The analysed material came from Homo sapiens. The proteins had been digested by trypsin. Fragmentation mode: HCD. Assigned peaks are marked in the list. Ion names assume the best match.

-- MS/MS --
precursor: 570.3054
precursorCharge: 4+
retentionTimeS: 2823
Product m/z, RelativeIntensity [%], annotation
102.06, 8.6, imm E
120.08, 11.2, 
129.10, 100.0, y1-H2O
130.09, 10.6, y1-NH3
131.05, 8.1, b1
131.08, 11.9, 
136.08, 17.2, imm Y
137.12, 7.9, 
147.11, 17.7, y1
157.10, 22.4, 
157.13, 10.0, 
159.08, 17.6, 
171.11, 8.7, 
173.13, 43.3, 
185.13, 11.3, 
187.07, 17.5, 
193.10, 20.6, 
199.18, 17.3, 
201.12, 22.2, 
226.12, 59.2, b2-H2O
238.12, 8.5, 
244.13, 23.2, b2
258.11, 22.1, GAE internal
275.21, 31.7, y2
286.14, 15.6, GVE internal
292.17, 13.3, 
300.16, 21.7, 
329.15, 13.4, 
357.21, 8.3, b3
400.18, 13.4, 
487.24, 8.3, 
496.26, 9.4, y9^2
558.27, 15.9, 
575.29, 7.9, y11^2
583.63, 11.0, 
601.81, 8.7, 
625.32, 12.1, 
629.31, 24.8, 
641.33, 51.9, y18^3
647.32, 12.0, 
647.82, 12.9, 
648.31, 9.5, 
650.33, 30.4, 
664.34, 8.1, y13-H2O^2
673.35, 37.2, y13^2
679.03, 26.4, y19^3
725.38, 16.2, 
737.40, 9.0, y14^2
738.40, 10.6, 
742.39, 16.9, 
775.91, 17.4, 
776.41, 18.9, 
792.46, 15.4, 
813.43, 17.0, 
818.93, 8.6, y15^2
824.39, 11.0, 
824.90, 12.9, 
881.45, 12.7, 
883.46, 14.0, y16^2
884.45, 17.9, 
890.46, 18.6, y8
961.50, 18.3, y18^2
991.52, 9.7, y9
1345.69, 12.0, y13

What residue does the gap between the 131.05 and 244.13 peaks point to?
Difference 113.08, in line with leucine or isoleucine (L/I) (residue mass 113.08).

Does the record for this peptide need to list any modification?
Yes, modified as follows: carbamylation on the N-terminus.

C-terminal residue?
Lysine (K).

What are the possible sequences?
[+43.0058]-SLIGVEYKPVSATGAEDKDKK
Probability correct: 0.99
Competing matches: none

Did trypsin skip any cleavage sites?
It contains 2, located after K18 and K20.

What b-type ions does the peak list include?
b1, b2 and b3.

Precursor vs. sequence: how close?
Compared with the calculated m/z (570.3036), the error amounts to +3.2 ppm.

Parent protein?
Bifunctional glutamate/proline--tRNA ligase (EPRS1, P07814), residues 944 to 964.